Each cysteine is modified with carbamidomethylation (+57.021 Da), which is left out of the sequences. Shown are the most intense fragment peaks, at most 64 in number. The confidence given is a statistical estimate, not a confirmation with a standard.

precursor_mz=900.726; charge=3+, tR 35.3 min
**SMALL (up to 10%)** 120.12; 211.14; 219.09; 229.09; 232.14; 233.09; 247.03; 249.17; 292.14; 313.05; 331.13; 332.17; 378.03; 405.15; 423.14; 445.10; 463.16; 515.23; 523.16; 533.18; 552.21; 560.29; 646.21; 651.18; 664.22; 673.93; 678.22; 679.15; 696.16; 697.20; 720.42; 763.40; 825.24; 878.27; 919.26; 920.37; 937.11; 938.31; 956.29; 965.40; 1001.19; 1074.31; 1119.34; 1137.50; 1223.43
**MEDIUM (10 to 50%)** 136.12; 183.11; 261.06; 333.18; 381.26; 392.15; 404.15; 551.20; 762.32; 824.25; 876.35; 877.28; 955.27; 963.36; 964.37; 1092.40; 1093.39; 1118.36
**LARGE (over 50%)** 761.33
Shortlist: {"TSSEQYQMYIDMMESDPIFATGR": "very strong, 99%"}
PTMs: none
Chemical formula: C115H174N28O41S3
Calculated mass: 2699.1553 Da
Share of listed intensity explained: 69%
From protein: Regulatory protein zeste (prod, Q7JNE1)
Fragment ions: 232.14: y2; 333.18: y3; 404.15: y4; 551.20: y5; 664.22: y6; 761.33: y7; 381.26: y7^2; 876.35: y8; 963.36: y9; 1092.40: y10; 1223.43: y11; 696.16: b6; 824.25: b7; 955.27: b8; 1118.36: b9; 646.21: y6-H2O; 679.15: b6-NH3; 120.12: immonium F; 136.12: immonium Y; 552.21: y5 13C; 697.20: b6 13C; 762.32: y7 13C; 825.24: b7 13C; 877.28: y8 13C; 956.29: b8 13C; 964.37: y9 13C; 1093.39: y10 13C; 1119.34: b9 13C

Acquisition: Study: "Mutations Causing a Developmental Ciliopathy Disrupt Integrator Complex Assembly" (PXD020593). Species listed for the study: Drosophila melanogaster and Homo sapiens. Sample details: strain: S2. Proteolysis was carried out with trypsin. The peptides were measured on Orbitrap Fusion. Fragment m/z values are accurate only to about 0.5.